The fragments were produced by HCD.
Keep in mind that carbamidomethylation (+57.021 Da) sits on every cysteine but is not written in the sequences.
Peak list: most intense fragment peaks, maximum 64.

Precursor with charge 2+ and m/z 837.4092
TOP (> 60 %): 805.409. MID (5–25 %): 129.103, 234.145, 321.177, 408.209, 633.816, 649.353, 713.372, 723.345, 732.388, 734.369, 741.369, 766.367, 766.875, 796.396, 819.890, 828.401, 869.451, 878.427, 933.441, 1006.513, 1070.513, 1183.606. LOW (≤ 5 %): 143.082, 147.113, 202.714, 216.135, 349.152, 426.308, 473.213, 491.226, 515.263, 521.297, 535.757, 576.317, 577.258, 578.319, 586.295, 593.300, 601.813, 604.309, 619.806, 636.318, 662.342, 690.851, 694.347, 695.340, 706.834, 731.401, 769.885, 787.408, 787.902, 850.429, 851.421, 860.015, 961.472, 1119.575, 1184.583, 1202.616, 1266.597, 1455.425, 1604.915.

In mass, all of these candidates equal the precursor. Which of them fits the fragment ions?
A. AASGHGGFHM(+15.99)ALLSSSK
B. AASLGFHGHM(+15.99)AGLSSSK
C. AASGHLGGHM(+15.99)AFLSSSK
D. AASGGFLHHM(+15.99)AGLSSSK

Answer: D
Count of matched b and y ions: 11 for A, 16 for B, 11 for C and 22 for D.

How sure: 99%
Peak assignments: 805.409 (precursor-CH4SO 2+); 408.209 (y4); 796.396 (y8); 741.369 (b8); 828.401 (precursor-H2O 2+); 869.451 (y9-CH4SO); 1070.513 (y10); 933.441 (y9); 649.353 (y7); 732.388 (y8-CH4SO); 321.177 (y3); 1006.513 (y10-CH4SO); 734.369 (y15-CH4SO 2+); 878.427 (b9); 713.372 (a8); 129.103 (y1-H2O); 633.816 (b13 2+); 766.875 (y15 2+ iso1); 234.145 (y2); 766.367 (y15 2+); 1183.606 (y11); 850.429 (a9); 521.297 (y5); 147.113 (y1); 576.317 (a7); 1266.597 (b13); 604.309 (b7); 694.347 (y13 2+); 473.213 (b6-H2O); 491.226 (b6); 578.319 (y6); 349.152 (internal-SGGF); 1202.616 (b13-CH4SO); 216.135 (y2-H2O); 535.757 (y10 2+); 961.472 (b10-CH4SO); 662.342 (y13-CH4SO 2+); 577.258 (b12 2+); 586.295 (b7-H2O); 143.082 (b2)